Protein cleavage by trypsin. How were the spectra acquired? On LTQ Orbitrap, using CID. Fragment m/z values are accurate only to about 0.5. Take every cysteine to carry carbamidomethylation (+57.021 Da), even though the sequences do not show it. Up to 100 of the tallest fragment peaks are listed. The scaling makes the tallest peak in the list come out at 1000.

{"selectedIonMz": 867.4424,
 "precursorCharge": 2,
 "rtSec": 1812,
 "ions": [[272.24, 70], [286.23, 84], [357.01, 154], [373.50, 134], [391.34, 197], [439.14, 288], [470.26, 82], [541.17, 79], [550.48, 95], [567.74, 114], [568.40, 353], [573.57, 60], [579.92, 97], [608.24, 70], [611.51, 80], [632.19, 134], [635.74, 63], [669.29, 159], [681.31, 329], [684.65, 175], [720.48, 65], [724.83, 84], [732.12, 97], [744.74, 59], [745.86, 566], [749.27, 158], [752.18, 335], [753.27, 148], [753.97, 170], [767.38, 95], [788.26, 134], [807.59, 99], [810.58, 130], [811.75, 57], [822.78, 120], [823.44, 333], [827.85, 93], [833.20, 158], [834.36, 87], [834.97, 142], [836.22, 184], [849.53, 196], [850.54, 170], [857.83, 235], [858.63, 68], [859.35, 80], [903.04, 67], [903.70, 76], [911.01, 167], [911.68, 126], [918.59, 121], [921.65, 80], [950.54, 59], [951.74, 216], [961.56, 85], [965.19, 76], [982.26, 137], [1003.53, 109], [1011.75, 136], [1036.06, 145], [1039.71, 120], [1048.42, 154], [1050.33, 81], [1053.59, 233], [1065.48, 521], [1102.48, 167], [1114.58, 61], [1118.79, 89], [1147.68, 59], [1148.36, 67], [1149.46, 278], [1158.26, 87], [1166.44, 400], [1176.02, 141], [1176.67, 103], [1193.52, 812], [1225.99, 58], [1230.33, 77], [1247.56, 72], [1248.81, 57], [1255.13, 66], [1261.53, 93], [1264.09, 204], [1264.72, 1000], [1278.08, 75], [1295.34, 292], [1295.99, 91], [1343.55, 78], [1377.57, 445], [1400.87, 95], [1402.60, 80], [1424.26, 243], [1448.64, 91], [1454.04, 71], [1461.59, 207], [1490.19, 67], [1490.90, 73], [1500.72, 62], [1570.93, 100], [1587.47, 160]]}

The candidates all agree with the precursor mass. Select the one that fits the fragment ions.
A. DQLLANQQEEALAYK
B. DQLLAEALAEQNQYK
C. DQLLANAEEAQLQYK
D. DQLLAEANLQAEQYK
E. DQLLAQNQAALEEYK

E

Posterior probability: 99%
Peaks accounted for: 357.01 b3+, 439.14 y3+, 470.26 b4+, 541.17 b5+, 568.40 y4+, 669.29 b6+, 681.31 y5+, 745.86 y13++, 752.18 y6+, 753.27 y6+ M+1, 823.44 y7+, 982.26 b9+, 1048.42 y9-NH3+, 1053.59 b10+, 1065.48 y9+, 1148.36 b11-H2O+, 1149.46 b11-NH3+, 1166.44 b11+, 1193.52 y10+, 1247.56 y11-NH3+, 1264.72 y11+, 1377.57 y12+, 1490.90 y13+